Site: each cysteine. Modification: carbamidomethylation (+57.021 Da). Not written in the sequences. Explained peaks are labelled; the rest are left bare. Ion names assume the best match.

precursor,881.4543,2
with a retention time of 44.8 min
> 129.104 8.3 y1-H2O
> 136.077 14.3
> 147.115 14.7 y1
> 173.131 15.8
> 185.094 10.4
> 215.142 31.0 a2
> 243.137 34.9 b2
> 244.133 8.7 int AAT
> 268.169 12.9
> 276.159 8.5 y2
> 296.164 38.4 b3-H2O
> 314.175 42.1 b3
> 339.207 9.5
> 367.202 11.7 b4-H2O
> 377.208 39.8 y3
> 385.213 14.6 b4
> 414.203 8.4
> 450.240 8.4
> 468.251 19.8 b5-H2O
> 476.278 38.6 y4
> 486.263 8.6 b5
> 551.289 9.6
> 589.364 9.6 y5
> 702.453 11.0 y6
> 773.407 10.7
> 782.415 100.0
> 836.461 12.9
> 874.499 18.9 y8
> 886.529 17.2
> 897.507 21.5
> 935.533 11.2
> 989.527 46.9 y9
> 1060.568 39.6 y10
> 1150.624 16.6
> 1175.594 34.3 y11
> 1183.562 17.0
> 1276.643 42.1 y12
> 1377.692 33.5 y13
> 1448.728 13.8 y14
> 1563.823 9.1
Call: ELAATTDAN[Deamidated]GDLIVTEK
Match probability: 0.99
Other possibilities: none in contention
PTMs: deamidation on N9
Chemical formula: C74H124N18O31
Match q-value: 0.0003
Organism: Carnobacterium maltaromaticum
Residues the ladder does not order: E1-L2, G10-D11

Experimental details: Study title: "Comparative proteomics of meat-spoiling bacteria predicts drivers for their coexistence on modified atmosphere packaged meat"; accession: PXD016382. Sample details: material: bacterial cells; medium: meat simulation medium; time: exponential growth phase. Proteins were subjected to digestion with trypsin. Instrument and fragmentation method: Q Exactive HF-X, HCD.